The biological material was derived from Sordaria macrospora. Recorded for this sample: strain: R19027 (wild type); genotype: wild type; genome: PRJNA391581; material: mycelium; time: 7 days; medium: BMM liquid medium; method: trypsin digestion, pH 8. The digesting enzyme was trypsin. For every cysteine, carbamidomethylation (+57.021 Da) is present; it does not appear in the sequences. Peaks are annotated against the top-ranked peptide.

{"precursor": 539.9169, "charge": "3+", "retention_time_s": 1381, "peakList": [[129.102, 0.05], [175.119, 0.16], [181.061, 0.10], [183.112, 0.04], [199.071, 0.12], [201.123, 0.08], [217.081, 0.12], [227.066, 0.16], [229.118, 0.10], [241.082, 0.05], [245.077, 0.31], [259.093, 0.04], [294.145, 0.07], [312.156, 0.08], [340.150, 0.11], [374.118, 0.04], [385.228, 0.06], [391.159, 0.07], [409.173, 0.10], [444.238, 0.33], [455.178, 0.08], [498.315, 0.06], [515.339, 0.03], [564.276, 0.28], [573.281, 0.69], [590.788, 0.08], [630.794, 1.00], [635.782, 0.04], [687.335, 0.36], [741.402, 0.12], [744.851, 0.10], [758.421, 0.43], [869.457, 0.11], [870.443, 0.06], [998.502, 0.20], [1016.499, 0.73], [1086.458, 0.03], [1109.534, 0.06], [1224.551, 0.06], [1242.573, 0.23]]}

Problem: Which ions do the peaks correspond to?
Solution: {"630.794": "y11++", "1016.499": "y9", "573.281": "y10++", "758.421": "y7", "687.335": "y12++", "444.238": "y8++", "245.077": "b2", "564.276": "y10-H2O++", "1242.573": "y11-H2O", "998.502": "y9-H2O", "175.119": "y1", "227.066": "b2-H2O", "741.402": "y7-NH3", "217.081": "a2", "340.150": "b3-H2O", "869.457": "y8-H2O", "229.118": "int(DL)", "744.851": "y13++", "455.178": "b4-H2O", "201.123": "int(DL-CO)", "498.315": "y4-NH3", "385.228": "y3-NH3", "870.443": "y8-NH3", "241.082": "int(EE-H2O)", "374.118": "int(DEE)", "259.093": "int(EE)", "515.339": "y4"}

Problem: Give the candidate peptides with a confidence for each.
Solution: EDLDEEEGGELARR
Match confidence: 99%

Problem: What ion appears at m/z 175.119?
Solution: Peak m/z 175.119 -> y1: the last residue (R), charge 1+.